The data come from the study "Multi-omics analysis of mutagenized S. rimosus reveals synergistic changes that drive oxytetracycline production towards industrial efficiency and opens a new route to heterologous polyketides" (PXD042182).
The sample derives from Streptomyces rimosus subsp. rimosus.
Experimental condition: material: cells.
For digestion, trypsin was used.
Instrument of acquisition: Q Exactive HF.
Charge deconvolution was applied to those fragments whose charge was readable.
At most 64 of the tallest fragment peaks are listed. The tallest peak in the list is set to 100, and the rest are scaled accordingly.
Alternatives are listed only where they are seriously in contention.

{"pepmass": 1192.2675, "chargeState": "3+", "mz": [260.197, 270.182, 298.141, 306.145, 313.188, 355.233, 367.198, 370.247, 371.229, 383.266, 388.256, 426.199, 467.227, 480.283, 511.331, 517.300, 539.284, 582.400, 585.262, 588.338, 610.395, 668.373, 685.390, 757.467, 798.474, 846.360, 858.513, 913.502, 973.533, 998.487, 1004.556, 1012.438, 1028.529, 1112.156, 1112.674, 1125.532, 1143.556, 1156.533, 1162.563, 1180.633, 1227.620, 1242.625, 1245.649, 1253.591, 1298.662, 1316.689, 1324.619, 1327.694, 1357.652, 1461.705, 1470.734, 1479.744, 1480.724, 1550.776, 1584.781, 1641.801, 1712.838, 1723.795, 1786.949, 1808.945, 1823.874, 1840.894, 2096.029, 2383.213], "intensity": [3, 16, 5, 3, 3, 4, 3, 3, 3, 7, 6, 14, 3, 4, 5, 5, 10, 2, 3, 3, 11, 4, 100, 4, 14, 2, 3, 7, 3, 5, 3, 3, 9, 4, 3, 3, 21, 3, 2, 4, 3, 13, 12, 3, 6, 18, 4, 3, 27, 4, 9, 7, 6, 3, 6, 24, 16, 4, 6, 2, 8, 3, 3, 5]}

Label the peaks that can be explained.
260.197 is y2, 388.256 is y3, 517.300 is y4, 588.338 is y5, 685.390 is y6, 798.474 is y7, 913.502 is y8, 1028.529 is y9, 1143.556 is y10, 1242.625 is y11, 1357.652 is y12, 1470.734 is y13, 1584.781 is y14, 1641.801 is y15, 1712.838 is y16, 1840.894 is y17, 270.182 is b3, 383.266 is b4, 610.395 is b6, 757.467 is b7, 858.513 is b8, 973.533 is b9, 1245.649 is b12, 1316.689 is b13, 1479.744 is b14, 1550.776 is b15, 370.247 is y3-H2O, 371.229 is y3-NH3, 1823.874 is y17-NH3, 582.400 is a6, 298.141 is PAE internal, 306.145 is AAY internal, 313.188 is ALQ internal, 355.233 is LLQ internal, 426.199 is PAEQ internal, 539.284 is PAEQI internal

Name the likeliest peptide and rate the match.
GVLLQVFTDSNAAYAALQAGNLDVDDDIPAEQIK (confidence 99%)

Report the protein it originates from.
Oligopeptide-binding protein OppA (oppA2, A0ABY3YZP0), residues 241 to 274.

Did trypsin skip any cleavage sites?
Count: 0.

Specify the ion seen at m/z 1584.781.
m/z 1584.781 corresponds to y14, i.e. the last 14 residues (NLDVDDDIPAEQIK), charge 1+.

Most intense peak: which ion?
The peak at m/z 685.390 is the ion y6, which here means the last 6 residues (PAEQIK), charge 1+.